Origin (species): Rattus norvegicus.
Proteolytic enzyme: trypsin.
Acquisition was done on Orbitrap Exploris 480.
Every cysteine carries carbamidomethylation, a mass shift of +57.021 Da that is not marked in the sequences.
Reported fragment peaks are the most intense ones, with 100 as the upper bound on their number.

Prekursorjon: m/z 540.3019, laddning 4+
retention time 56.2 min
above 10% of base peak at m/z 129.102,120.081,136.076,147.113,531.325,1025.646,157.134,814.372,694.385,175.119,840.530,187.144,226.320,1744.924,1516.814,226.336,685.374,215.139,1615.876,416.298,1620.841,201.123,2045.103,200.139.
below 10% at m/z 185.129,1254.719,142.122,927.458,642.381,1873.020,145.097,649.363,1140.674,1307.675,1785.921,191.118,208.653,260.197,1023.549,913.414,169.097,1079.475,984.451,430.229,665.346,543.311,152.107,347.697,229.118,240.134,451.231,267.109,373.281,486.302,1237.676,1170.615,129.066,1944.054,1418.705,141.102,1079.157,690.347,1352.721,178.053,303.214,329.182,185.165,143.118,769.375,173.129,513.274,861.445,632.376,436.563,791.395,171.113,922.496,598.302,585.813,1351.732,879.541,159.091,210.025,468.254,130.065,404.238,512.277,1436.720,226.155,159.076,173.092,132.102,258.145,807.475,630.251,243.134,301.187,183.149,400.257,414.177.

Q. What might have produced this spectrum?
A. LTAKEVFDNDGKPRVDILK [firm, 99%]

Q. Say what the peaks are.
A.
* 120.081 = imm. F
* 129.102 = y1-H2O
* 147.113 = y1
* 187.144 = y3++
* 215.139 = b2
* 260.197 = y2
* 301.187 = internal TAK
* 329.182 = internal AKE
* 373.281 = y3
* 430.229 = internal TAKE
* 468.254 = internal PRVD
* 543.311 = b5
* 642.381 = b6
* 685.374 = y12++
* 840.530 = y7
* 1025.646 = y9
* 1140.674 = y10
* 1254.719 = y11
* 1351.732 = y12-H2O
* 1352.721 = y12-NH3
* 1516.814 = y13
* 1615.876 = y14
* 1744.924 = y15
* 1785.921 = b16
* 1873.020 = y16
* 1944.054 = y17
* 2045.103 = y18
Likely also present: ALEHFTDLYDIKR, 3+, precursor 540.95. Ions: y1 175.119, b2 185.129, y2 303.214, y3 416.298, b4 451.231, y4 531.325, b5 598.302, y5 694.385, y6 807.475, b7 814.372, y7 922.496, b8 927.458, y8 1023.549, y9 1170.615, y10 1307.675, y11 1436.720